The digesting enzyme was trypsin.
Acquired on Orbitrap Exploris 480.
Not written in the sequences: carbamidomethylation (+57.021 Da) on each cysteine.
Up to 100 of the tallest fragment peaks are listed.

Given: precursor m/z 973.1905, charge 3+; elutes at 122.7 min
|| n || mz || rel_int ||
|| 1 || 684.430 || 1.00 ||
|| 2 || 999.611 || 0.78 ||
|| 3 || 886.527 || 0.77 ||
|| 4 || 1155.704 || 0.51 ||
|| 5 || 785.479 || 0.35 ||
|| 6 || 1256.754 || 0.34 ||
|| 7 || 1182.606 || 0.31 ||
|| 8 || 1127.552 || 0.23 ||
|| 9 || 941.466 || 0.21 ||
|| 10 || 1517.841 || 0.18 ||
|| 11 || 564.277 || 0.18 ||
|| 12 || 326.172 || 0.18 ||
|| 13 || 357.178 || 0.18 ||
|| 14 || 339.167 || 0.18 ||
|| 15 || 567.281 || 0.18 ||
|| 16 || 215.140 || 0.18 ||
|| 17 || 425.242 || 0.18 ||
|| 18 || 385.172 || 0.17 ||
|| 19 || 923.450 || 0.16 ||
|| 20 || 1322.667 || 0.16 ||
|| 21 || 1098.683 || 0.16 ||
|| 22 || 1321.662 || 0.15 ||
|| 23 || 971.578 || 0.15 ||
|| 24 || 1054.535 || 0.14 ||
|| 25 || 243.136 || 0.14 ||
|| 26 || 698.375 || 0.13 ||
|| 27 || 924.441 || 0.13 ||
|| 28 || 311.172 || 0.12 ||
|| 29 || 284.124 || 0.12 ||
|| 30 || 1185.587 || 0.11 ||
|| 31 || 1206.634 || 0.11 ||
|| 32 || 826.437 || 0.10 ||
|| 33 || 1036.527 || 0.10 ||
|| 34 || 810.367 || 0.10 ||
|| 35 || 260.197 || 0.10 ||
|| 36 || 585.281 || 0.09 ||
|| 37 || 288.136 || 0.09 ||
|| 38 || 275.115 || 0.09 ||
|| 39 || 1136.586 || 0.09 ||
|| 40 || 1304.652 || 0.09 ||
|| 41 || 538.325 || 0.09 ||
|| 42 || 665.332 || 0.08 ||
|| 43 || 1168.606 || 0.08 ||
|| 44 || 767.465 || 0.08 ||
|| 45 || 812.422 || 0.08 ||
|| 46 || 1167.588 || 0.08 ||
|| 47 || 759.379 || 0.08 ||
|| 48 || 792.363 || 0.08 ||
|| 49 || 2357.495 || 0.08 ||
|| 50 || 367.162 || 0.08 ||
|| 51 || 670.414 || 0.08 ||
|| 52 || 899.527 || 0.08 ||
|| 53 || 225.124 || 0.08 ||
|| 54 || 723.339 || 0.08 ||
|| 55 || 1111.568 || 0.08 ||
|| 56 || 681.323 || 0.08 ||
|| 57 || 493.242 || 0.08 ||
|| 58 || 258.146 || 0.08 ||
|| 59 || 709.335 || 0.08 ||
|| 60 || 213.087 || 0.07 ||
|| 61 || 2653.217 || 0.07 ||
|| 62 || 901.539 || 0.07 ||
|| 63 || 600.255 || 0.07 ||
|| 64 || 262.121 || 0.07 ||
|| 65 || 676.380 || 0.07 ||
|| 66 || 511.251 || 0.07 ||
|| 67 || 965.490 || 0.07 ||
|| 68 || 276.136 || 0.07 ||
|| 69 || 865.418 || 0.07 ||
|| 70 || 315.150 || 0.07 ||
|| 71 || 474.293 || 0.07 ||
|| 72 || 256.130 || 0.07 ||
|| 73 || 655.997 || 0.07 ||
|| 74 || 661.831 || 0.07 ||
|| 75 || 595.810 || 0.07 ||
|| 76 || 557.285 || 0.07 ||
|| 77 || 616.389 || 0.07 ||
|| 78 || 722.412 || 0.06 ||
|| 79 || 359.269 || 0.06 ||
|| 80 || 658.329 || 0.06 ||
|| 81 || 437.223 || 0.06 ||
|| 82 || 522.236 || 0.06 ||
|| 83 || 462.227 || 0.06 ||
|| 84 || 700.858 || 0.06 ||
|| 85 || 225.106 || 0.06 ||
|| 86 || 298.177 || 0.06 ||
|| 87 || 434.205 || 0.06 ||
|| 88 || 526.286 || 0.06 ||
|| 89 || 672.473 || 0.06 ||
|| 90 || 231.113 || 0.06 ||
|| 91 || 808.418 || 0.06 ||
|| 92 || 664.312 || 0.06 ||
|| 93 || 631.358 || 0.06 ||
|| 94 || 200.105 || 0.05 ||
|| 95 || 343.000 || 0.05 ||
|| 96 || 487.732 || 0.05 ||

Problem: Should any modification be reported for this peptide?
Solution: Negative.

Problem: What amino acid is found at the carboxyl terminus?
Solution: Lysine (K)

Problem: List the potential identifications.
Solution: ELNPGETSLIGAFAGGFTGVITTPLDVLK
ID confidence: 99%

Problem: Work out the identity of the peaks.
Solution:
684.430	y6
999.611	y9
886.527	y8
1155.704	y11
785.479	y7
1256.754	y12
1182.606	b12
941.466	b9
1517.841	y15
326.172	internal-PLD
357.178	b3
339.167	b3-H2O
215.140	a2
425.242	internal-PLDV
385.172	internal-PGET
923.450	b9-H2O
1098.683	y10
1054.535	b10
243.136	b2
924.441	b9-NH3
284.124	internal-PGE
1036.527	b10-H2O
810.367	b8-H2O
260.197	y2
538.325	internal-PLDVL
767.465	y7-H2O
225.124	b2-H2O
723.339	b7-H2O
1111.568	b11
493.242	b5-H2O
258.146	internal-TGV
262.121	internal-GGF
511.251	b5
276.136	internal-GAF
474.293	y4
722.412	y14-NH3++
359.269	y3

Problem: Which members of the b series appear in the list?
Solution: b2, b3, b5, b9, b10, b11 and b12.